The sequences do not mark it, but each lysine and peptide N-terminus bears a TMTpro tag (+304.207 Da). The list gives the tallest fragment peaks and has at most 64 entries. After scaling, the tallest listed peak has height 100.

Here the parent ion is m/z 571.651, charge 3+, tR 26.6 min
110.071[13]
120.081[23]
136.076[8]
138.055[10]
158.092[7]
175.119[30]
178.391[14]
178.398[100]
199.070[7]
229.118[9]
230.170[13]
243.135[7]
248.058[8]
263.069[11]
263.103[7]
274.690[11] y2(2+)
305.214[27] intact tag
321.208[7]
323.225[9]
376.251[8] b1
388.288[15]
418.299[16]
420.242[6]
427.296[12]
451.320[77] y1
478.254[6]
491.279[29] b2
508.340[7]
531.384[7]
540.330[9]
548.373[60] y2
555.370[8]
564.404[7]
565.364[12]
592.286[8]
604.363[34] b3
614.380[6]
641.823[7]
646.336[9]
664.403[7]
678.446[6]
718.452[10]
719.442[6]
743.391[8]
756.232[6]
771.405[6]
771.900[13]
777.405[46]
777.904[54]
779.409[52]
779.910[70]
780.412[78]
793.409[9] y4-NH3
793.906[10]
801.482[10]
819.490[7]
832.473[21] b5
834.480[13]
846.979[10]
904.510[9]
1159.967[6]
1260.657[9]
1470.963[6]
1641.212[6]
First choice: ADILDAM(ox)DPK
Reliability: secure
Modifications: oxidation on M7; Matched intensity: 24%; Bond coverage: 6 of 9; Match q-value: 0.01; Source protein: Cytochrome c oxidase assembly factor 6 (COA6, Q3E846); Position in protein: 39-48; Order not shown by the fragments: L4-D5, A6-D8

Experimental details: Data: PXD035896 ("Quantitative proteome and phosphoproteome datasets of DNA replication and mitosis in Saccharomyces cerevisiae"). The origin of the sample is Saccharomyces cerevisiae. The sample: strain: W303; material: cells; genotype: wild type; medium: YEPD (yeast extract, peptone, glucose); method: TMT isobaric labelling. Enzymatic digestion was performed using trypsin. Fragmentation by HCD.